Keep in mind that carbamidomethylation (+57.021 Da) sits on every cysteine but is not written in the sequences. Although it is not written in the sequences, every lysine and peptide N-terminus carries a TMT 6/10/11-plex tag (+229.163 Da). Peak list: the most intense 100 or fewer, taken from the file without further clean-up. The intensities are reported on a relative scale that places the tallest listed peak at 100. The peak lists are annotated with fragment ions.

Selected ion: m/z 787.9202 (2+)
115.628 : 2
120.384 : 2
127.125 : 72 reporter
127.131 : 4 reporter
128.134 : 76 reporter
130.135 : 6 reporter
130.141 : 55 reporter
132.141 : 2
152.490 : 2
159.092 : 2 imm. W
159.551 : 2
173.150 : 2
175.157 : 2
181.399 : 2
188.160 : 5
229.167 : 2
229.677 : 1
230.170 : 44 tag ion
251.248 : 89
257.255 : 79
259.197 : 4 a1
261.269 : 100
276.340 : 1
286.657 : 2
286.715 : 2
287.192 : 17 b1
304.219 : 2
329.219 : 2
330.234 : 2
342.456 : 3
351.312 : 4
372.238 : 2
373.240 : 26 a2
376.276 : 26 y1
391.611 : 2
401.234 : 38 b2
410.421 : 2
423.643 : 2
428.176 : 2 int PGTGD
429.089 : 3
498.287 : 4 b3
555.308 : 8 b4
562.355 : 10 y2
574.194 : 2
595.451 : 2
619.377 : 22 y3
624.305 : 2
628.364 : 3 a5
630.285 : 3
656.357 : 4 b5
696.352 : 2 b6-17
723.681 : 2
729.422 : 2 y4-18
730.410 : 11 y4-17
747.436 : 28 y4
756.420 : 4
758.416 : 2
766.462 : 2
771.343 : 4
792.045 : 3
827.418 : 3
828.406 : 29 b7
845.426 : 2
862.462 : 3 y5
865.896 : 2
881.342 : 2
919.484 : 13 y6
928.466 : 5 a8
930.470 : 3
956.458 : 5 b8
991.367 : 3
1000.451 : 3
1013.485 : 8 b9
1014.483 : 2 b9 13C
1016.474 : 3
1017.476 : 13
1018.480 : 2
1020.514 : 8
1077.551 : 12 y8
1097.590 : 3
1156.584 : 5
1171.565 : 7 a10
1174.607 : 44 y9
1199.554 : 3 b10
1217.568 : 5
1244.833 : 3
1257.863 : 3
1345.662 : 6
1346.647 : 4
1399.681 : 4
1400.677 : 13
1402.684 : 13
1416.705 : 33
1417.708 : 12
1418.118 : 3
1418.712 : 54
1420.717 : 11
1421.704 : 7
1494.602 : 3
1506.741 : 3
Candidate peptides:
  GNPGTGDQGWK (prob. 99%)
Monoisotopic mass: 1573.8254 Da
Precursor mass error: +0.3 ppm
Share of listed intensity explained: 51%
Cleavages seen: 10 of 10
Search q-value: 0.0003
Observed mass: 1573.826 Da
Order not shown by the fragments: none

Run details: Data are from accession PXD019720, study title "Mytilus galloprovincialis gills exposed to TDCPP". The sample under study is from Mytilus galloprovincialis. Proteolytic enzyme: trypsin. Mass spectrometer: LTQ Orbitrap Elite.